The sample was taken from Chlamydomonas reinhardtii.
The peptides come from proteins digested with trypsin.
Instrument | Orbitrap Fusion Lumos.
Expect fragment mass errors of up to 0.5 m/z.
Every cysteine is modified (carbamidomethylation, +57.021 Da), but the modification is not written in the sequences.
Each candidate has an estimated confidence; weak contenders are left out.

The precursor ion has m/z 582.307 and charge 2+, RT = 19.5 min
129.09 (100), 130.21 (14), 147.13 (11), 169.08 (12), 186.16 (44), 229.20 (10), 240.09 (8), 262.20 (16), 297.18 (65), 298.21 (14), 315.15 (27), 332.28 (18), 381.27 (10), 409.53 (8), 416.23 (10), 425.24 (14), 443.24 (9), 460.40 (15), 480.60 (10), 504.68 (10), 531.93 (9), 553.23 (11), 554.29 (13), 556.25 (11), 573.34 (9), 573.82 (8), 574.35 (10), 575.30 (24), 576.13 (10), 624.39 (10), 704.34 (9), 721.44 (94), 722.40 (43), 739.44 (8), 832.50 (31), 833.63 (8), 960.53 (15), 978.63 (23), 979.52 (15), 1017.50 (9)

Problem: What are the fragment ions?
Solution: 147.13 [y1+ +K]; 262.20 [y2+ +D]; 553.23 [y4+ +KY]; 624.39 [y5+ +A]; 721.44 [y6+ +P]; 978.63 [y8+ +EQ]; 186.16 [b2+ +GK]; 315.15 [b3+ +E]; 443.24 [b4+ +Q]; 739.44 [b7+ +PAK]; 1017.50 [b9+ +YD]; 129.09 [y1-H2O+]; 704.34 [y6-NH3+]; 832.50 [y7-NH3+]; 960.53 [y8-H2O+]; 169.08 [b2-NH3+]; 297.18 [b3-H2O+]; 425.24 [y3+ or b4-H2O+]; 573.34 [precursor-H2O++]; 722.40 [y6+ isotope]; 833.63 [y7-NH3+ isotope]; 979.52 [y8+ isotope]

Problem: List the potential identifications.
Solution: GKEQPAKYDK (99%)

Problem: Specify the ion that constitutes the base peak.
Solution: The ion y1-H2O+ gives the peak at m/z 129.09; it corresponds to the last residue (K), charge 1+ after loss of water.

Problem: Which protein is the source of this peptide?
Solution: Nop domain-containing protein (CHLRE_10g441400v5, A0A2K3DAI9), residues 411 to 420.